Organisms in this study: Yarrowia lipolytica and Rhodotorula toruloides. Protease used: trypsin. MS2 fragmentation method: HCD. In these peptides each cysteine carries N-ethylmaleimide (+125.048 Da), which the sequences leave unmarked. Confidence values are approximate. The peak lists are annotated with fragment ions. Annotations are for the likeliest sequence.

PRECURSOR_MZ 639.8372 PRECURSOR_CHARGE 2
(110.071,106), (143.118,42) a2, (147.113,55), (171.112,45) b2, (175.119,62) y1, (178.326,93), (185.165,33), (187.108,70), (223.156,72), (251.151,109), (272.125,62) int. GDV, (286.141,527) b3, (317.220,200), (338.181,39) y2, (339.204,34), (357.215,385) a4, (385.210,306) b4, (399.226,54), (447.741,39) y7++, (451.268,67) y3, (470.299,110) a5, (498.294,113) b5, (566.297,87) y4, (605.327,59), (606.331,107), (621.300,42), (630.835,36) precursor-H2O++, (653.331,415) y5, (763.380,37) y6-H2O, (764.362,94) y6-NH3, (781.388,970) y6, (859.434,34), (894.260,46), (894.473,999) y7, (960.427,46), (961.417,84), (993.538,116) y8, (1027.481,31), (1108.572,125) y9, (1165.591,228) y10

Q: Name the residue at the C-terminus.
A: Arginine, written R.

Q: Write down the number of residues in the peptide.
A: It has 11 residues.

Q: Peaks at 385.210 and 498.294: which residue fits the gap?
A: It works out to 113.084, which fits leucine or isoleucine (L/I) (residue mass 113.084).

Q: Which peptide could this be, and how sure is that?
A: LGDVIQSDLYR [secure]